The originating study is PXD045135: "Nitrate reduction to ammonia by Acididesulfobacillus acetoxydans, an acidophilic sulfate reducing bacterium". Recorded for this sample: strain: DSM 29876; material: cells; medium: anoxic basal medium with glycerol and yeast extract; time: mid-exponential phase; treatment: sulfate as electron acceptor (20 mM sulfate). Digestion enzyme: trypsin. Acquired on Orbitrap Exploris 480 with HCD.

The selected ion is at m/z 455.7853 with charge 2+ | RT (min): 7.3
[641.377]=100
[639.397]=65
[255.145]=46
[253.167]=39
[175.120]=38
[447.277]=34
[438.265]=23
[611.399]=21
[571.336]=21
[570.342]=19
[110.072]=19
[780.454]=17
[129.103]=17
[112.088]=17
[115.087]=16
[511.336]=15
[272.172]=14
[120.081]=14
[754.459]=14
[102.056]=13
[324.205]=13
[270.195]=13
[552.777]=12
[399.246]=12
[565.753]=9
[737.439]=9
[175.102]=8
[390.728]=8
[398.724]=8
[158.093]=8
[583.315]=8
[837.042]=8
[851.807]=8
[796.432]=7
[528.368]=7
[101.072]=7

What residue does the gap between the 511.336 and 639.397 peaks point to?
For a gap of 128.061, the match is glutamine (Q), with residue mass 128.059.

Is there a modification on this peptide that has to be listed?
Negative.

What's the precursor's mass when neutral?
A neutral mass of 909.556 Da follows from (m/z − 1.00728) × 2.

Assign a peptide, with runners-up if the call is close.
1. LRALGQPR | almost certain, 99%

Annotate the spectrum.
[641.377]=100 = y6
[639.397]=65 = b6
[255.145]=46 = y2-NH3
[253.167]=39 = b2-NH3
[175.120]=38 = y1
[447.277]=34 = prec-NH3(2+)
[438.265]=23 = none
[611.399]=21 = a6
[571.336]=21 = none
[570.342]=19 = y5
[110.072]=19 = none
[780.454]=17 = y7-NH3
[129.103]=17 = none
[112.088]=17 = imm R-NH3
[115.087]=16 = none
[511.336]=15 = b5
[272.172]=14 = y2
[120.081]=14 = none
[754.459]=14 = none
[102.056]=13 = none
[324.205]=13 = b3-NH3
[270.195]=13 = b2
[552.777]=12 = none
[399.246]=12 = y7(2+)
[565.753]=9 = none
[737.439]=9 = none
[175.102]=8 = none
[390.728]=8 = y7-NH3(2+)
[398.724]=8 = none
[158.093]=8 = y1-NH3
[583.315]=8 = none
[837.042]=8 = none
[851.807]=8 = none
[796.432]=7 = none
[528.368]=7 = none
[101.072]=7 = imm Q